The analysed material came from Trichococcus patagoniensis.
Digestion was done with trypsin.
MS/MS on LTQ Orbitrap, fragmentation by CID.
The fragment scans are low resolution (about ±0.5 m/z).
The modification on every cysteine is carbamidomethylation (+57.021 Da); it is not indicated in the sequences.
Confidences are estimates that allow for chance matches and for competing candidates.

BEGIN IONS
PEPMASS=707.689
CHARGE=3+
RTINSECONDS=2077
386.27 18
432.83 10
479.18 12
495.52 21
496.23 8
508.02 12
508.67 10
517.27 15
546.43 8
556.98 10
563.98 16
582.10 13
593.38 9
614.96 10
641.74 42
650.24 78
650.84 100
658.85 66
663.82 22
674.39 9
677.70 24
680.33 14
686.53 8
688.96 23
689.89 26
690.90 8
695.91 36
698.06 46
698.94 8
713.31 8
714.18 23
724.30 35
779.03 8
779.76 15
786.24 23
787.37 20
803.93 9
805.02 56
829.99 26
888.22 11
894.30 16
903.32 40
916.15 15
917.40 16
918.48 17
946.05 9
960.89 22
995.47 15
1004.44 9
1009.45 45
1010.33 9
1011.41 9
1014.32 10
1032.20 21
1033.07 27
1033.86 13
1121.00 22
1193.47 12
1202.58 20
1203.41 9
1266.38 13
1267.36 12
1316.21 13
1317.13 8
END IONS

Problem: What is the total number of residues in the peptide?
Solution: 19 residues in total.

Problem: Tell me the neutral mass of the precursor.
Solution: 2120.045 Da, i.e. (m/z − 1.00728) × 3.

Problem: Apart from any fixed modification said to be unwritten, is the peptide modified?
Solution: Yes, the peptide has oxidation on M4.

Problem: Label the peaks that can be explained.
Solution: {"y10++": 517.27, "b5+": 563.98, "y12++": 658.85, "y14++": 779.03, "b7+": 805.02, "y15++": 829.99, "y16++": 903.32, "y9+": 946.05, "y17++": 960.89, "y18++": 1004.44, "y12+": 1316.21, "y12+ M+1": 1317.13}

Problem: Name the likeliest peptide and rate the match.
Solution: ISDM(ox)TIQPWSPFQAGNGKK
Chance of being right: 99%
Other contenders: nothing close

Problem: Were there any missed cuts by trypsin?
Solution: The enzyme failed to cut after K18, giving a count of 1.

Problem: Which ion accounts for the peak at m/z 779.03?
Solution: m/z 779.03 is identified as y14++, representing the last 14 residues (IQPWSPFQAGNGKK), charge 2+.